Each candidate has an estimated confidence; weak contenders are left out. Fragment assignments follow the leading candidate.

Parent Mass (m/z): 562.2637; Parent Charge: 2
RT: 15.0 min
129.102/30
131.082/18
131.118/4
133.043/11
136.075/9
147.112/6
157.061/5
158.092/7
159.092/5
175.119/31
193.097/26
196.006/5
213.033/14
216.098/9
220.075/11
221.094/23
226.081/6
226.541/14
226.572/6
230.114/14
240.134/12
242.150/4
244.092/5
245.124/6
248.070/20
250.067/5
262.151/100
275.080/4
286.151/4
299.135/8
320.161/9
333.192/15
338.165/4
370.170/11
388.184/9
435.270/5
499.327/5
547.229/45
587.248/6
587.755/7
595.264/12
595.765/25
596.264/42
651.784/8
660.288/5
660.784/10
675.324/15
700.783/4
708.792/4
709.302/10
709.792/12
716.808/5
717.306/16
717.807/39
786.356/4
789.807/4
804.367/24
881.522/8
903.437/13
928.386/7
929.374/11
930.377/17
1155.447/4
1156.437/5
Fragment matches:
m/z 175.119: y1
m/z 547.229: y4
m/z 675.324: y5
m/z 338.165: y5++
m/z 804.367: y6
m/z 903.437: y7
m/z 221.094: b2
m/z 320.161: b3
m/z 158.092: y1-NH3
m/z 786.356: y6-H2O
m/z 193.097: a2
m/z 133.043: C(cam) immonium
m/z 136.075: Y immonium
Likeliest peptide: GYVEKPC(cam)DR
Confidence: 0.99
Modifications: carbamidomethylation on C7
Calculated mass: 1122.5128 Da
Error: +0.0 ppm
Explained intensity: 26%
Bond coverage: 5 of 8
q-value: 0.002
Source protein: Metal-binding protein, possibly nucleic-acid binding protein (Ferpe_1049, H9UCB3)
Residues: 61-69
Order not fixed by the main ion series: G1-Y2, P6-D8

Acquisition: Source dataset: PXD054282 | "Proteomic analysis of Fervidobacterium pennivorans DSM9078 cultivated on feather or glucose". The analysed material came from Fervidobacterium pennivorans DSM 9078. Experimental condition: strain: DSM 9078; genome: CP003260. The protein sample was treated with trypsin for digestion. Analysis was carried out on Orbitrap Exploris 480.